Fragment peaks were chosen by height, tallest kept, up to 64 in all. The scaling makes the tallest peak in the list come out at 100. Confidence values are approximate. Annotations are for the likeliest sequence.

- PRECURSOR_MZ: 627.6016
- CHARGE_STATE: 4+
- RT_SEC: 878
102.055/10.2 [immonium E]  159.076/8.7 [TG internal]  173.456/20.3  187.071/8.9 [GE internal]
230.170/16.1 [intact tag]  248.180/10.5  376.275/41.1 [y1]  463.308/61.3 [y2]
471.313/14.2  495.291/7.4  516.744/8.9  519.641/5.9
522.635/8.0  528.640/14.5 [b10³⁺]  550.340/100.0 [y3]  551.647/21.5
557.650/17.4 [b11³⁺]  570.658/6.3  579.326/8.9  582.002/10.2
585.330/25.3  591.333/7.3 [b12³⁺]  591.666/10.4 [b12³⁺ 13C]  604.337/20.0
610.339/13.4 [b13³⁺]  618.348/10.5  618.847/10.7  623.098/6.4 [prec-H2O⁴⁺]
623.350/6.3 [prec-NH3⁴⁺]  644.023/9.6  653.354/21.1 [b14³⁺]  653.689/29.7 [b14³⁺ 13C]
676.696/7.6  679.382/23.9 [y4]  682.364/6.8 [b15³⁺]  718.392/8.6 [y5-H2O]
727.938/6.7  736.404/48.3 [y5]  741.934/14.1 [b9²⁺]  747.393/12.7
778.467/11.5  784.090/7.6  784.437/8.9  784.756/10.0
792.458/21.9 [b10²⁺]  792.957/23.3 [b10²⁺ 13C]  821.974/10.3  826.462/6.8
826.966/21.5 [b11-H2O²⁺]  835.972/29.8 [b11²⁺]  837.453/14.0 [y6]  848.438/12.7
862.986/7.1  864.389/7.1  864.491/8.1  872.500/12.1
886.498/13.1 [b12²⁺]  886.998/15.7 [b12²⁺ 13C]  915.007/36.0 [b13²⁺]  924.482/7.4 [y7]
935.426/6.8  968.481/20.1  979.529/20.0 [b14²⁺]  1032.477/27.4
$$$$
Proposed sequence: (tmt)-GK(tmt)PRPWQSSTSTGESSK(tmt)
P(correct): 0.99
PTMs: a TMT 6/10/11-plex tag on the N-terminus, a TMT 6/10/11-plex tag on K2 and a TMT 6/10/11-plex tag on K17
Theoretical neutral mass: 2506.3748 Da
Intensity explained: 64%
Bond coverage: 8 of 16
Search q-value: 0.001
Precursor neutral mass: 2506.377 Da
Order not shown by the fragments: G1-S9

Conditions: Derived from Homo sapiens. Experimental condition: material: sperm from semen; clinical group: normal. Digested with trypsin. Instrument: Orbitrap Fusion (fragmentation by HCD).